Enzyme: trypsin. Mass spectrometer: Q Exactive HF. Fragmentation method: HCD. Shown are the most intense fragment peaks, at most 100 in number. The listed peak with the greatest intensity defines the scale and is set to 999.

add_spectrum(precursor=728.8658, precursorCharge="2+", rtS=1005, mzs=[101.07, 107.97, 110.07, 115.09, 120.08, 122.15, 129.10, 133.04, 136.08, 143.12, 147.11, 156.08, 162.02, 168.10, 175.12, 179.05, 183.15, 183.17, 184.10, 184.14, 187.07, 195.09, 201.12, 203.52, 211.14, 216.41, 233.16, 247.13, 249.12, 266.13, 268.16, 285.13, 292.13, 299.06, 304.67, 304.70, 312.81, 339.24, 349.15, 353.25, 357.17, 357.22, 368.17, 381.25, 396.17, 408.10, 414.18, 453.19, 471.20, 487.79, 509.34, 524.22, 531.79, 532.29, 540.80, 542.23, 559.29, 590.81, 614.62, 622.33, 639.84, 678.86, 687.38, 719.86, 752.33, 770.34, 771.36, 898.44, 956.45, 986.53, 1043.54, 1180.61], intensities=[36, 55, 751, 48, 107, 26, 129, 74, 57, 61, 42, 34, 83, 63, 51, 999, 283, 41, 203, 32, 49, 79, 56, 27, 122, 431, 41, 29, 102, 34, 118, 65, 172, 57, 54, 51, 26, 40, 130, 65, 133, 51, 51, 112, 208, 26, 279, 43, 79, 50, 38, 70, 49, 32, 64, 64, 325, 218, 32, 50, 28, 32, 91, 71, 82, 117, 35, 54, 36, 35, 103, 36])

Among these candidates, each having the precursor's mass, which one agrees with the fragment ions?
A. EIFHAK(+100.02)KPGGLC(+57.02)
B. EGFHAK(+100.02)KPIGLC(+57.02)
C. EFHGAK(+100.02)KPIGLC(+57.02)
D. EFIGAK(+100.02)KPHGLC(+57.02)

Select C (EFHGAK(+100.02)KPIGLC(+57.02)). b and y ions that find a matching peak: 4 for A, 12 for B, 15 for C and 6 for D.

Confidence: 0.90
Fragment assignments:
* 110.07 = imm H
* 120.08 = imm F
* 133.04 = imm C(cam)
* 179.05 = y(1)
* 183.15 = int(PI-CO)
* 195.09 = int(HG)
* 211.14 = int(PI)
* 249.12 = a(2)
* 266.13 = int(HGA)
* 268.16 = int(PIG)
* 285.13 = int(FH)
* 292.13 = y(2)
* 339.24 = int(KPI)
* 349.15 = y(3)
* 381.25 = int(PIGL)
* 396.17 = b(3)-H2O
* 414.18 = b(3)
* 453.19 = b(4)-H2O
* 471.20 = b(4)
* 524.22 = b(5)-H2O
* 542.23 = b(5)
* 559.29 = y(5)
* 590.81 = y(10)²⁺
* 639.84 = b(11)²⁺
* 687.38 = y(6)
* 719.86 = prec-H2O²⁺
* 752.33 = b(6)-H2O
* 770.34 = b(6)
* 898.44 = b(7)
* 986.53 = y(8)
* 1043.54 = y(9)
* 1180.61 = y(10)